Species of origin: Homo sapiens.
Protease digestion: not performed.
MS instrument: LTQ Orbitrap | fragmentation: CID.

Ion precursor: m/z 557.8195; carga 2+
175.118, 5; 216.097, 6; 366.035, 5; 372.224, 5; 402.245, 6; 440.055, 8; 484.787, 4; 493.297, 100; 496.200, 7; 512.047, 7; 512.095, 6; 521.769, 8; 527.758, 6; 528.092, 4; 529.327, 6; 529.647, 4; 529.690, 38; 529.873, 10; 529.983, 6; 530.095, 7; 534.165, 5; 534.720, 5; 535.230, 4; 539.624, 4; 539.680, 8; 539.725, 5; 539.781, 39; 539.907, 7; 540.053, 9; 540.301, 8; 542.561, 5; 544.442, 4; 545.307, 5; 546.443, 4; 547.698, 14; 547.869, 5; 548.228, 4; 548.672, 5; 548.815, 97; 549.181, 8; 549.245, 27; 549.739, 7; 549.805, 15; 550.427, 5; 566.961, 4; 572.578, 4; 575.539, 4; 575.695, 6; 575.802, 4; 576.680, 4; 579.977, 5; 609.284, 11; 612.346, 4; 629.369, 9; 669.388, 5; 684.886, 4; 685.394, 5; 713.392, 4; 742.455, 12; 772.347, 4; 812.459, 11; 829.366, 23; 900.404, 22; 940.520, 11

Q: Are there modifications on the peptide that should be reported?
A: No modification to report.

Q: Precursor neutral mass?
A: It comes to 1113.624 Da, via (m/z − 1.00728) × 2.

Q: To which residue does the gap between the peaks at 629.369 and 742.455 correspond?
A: The residue matching the gap of 113.086 is leucine or isoleucine (L/I), residue mass 113.084.

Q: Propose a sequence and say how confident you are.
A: {"ESRLNLVQR": "99%"}

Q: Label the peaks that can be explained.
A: {"175.118": "y1 +R", "402.245": "y3 +VQ", "629.369": "y5 +NL", "742.455": "y6 +L", "493.297": "y8^2 +SR", "713.392": "b6", "812.459": "b7 +V", "940.520": "b8 +Q", "612.346": "y5-NH3", "484.787": "y8-NH3^2", "685.394": "a6", "548.815": "prec-H2O^2"}

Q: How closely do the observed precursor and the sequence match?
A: Against the calculated m/z of 557.8200, the error is -0.9 ppm.

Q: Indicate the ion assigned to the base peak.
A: m/z 493.297 corresponds to y8^2, i.e. the last 8 residues (SRLNLVQR), charge 2+.

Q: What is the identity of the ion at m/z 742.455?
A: m/z 742.455 corresponds to y6, i.e. the last 6 residues (LNLVQR), charge 1+.

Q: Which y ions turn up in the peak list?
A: y1, y3, y5, y6 and y8.